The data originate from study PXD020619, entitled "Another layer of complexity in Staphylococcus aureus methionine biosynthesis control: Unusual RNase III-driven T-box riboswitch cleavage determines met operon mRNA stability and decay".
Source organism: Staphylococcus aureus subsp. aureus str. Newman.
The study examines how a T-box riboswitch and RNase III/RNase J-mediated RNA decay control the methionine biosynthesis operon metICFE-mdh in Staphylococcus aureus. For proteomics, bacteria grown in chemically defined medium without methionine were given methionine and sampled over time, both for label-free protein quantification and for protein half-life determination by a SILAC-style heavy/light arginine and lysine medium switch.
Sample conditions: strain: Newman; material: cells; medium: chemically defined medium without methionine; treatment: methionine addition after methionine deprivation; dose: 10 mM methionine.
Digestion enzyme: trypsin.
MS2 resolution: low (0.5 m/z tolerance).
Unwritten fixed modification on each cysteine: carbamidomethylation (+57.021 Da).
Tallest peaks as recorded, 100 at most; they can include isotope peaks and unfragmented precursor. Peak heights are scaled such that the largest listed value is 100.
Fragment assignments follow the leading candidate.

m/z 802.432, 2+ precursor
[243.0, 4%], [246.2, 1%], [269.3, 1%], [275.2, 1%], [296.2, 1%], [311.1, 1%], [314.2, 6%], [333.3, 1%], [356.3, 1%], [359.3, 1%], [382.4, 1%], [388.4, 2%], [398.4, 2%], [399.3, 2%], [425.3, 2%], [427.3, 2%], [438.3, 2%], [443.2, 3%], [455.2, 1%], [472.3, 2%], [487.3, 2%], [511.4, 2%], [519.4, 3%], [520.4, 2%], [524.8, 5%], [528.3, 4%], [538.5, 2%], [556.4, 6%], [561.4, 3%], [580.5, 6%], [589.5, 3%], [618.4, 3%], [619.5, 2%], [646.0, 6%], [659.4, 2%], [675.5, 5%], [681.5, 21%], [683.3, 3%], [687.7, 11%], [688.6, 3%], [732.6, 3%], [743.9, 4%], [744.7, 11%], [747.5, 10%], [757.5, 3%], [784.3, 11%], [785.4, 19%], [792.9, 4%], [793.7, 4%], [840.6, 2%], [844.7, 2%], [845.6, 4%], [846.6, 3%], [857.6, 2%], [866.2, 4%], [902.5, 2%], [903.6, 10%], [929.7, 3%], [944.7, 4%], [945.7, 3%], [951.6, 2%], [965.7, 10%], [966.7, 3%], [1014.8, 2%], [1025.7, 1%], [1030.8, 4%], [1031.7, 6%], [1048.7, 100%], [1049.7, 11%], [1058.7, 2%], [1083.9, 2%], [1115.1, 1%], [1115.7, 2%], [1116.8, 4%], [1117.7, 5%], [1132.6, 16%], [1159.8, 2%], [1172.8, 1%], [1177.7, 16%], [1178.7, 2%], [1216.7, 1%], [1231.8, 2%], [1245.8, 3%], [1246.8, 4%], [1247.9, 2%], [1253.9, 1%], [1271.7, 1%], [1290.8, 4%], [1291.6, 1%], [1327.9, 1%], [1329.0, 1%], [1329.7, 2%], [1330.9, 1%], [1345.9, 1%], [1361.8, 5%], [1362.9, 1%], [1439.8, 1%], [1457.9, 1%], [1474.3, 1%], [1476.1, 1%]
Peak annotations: y6 = 675.5; y8 = 951.6; y9 = 1048.7; y10 = 1177.7; y10++ = 589.5; y11 = 1290.8; y11++ = 646.0; y12 = 1361.8; y12++ = 681.5; b3 = 314.2; b4 = 427.3; b5 = 556.4; b11 = 1216.7; b12 = 1329.7; b5-H2O = 538.5; a4 = 399.3; y9 M+1 = 1049.7; y10 M+1 = 1178.7; y12 M+1 = 1362.9
Candidate sequences:
- LEALEPFESAEIKK - 99%
Mods: none; Formula: C73H118N16O24; Theoretical neutral mass: 1602.8505 Da; Backbone bonds with an ion: 8 of 13; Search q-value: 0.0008; Source protein: Glutamate--tRNA ligase (gltX, A6QEI0); Observed mass: 1602.849 Da